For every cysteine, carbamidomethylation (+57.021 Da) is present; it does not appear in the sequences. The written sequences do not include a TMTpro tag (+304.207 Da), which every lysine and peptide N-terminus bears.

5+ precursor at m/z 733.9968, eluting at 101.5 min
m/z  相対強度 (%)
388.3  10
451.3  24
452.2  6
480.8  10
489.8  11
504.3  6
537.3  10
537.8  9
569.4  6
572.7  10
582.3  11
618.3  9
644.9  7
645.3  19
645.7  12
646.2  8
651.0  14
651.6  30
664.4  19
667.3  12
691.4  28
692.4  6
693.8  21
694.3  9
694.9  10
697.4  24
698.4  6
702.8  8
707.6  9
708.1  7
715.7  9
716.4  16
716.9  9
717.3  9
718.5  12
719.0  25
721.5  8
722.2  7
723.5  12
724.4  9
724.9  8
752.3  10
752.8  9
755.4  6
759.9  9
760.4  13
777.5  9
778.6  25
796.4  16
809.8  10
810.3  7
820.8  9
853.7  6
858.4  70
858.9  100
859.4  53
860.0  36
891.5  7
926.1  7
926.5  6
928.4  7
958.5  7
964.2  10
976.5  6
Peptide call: FIVLNSLNQNAKPEGPEQAELGRLS[+79.9663]PR
Confidence in the match: 85%
Monoisotopic mass: 3664.9587 Da; Explained intensity: 13%; Cleavages seen: 5 of 26; Neutral mass: 3664.948 Da
What each peak is:
504.3	y8++
537.3	a2
664.4	b3
777.5	b4
858.4	y15++
891.5	b5

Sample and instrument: organism=Homo sapiens. Recorded for this sample: strain: Ramos; material: cells; extract: streptavidin enrichment of probe-labelled proteins (protein-directed ABPP); method: TMT multiplex, MS3, Orbitrap; multiplexed conditions: DMSO or competitors FWG-1A, FWG-1B, FWG-2A, FWG-2B (50 µM, 3 h) followed by alkyne probes FWG-3A, FWG-3B, FWG-4A, FWG-4B (10 µM, 1 h); fraction: 09. The protein sample was treated with trypsin for digestion. Dissociation method: CID. Low-resolution MS/MS; allow 0.5 m/z on fragment masses.